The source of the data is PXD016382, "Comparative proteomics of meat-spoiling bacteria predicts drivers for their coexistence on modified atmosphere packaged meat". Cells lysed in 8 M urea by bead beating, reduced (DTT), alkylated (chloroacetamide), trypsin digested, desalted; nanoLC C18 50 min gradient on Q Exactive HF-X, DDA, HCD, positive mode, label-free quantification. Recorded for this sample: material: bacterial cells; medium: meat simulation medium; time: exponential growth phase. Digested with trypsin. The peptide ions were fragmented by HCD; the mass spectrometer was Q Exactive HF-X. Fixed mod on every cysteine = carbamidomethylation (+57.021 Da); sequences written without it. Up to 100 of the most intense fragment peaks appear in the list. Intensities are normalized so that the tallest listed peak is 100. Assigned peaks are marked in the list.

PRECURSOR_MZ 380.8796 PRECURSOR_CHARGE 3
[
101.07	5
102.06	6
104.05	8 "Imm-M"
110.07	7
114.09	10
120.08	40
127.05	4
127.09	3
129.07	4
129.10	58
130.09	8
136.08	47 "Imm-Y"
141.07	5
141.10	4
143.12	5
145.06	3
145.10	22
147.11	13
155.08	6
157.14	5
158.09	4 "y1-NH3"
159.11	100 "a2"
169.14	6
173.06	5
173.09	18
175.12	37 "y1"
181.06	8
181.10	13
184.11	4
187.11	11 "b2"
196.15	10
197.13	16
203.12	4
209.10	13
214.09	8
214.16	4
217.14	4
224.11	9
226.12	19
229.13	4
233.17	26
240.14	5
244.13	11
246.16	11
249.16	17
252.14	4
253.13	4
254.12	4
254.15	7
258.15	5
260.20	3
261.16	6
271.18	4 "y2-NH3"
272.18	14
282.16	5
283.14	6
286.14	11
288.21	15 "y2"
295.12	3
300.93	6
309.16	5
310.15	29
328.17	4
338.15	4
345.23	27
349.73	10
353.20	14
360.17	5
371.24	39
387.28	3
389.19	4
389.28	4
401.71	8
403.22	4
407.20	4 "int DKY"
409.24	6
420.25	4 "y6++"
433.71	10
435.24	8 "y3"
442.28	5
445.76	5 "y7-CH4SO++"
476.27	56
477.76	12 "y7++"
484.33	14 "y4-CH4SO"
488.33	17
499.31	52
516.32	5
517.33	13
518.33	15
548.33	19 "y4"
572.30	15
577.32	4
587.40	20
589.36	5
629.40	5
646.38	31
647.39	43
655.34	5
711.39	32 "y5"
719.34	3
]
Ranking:
- SVDKYLM(+15.99)IR [0.99]
Chemical formula: C50H85N13O15S
Theoretical neutral mass: 1139.6009 Da
Precursor error: +14.1 ppm
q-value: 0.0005
From protein: Isoleucine--tRNA ligase (ileS, A0AAW8R899)
Location: 674-682